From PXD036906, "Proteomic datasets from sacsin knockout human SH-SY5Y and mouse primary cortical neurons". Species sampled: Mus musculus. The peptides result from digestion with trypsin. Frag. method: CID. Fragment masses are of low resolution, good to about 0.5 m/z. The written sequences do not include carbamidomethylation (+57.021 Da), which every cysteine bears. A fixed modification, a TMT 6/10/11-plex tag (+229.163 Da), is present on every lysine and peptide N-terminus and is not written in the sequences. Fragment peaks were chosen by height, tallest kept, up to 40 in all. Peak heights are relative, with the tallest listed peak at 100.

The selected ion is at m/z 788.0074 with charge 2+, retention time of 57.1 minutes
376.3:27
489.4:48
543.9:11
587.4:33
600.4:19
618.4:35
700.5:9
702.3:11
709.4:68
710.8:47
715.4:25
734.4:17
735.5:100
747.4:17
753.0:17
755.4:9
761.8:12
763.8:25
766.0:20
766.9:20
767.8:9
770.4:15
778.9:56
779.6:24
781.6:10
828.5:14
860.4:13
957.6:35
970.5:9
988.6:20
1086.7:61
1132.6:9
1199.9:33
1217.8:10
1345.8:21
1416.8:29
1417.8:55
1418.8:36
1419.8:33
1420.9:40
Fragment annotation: 376.3: y1 +K | 489.4: y2 +L | 618.4: y3 +E | 747.4: y4 +E | 988.6: y6 +QI | 587.4: b1 +K | 715.4: b2 +Q | 828.5: b3 +I | 957.6: b4 +E | 1086.7: b5 +E | 543.9: b5^2 | 1199.9: b6 +L | 970.5: y6-H2O | 600.4: y3-H2O or b6^2 | 778.9: precursor-H2O^2
Leading candidate: KQIEELK
Estimated probability: 98%
Precursor mass error: -0.6 ppm; Intensity explained: 40%; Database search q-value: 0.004; Stretches of unproven order: none